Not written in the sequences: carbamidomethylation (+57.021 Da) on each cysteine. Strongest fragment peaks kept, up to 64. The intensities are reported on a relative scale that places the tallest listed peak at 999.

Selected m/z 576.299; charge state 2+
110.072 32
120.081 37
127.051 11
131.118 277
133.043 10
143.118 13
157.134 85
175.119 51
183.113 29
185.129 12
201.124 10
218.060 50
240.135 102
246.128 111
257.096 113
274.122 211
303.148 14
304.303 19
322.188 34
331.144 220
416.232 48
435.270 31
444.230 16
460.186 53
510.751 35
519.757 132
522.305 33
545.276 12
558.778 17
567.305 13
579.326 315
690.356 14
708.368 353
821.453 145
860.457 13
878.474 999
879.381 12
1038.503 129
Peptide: LCGLEGSIFR, probability 0.99
Modified residues: only the fixed ones
Formula: C50H82N14O15S
Calculated monoisotopic mass: 1150.5805 Da
Protein: Zinc finger protein 529 (ZNF529, Q6P280)
Residues whose order the peaks leave open: none
Ions assigned: 175.119 [y1], 322.188 [y2], 435.270 [y3], 522.305 [y4], 579.326 [y5], 708.368 [y6], 821.453 [y7], 878.474 [y8], 1038.503 [y9], 519.757 [y9++], 274.122 [b2], 331.144 [b3], 444.230 [b4], 690.356 [y6-H2O], 860.457 [y8-H2O], 510.751 [y9-H2O++], 246.128 [a2], 303.148 [a3], 416.232 [a4], 183.113 [internal SI-H2O], 201.124 [internal SI], 218.060 [internal CG], 460.186 [internal CGLE], 120.081 [F immonium], 133.043 [C(cam) immonium]

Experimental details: Sample organism: Homo sapiens. Sample details: strain: U2OS; material: cells; method: Q Exactive HF; fraction: F5. The protease here was trypsin. Peptide fragmentation: HCD.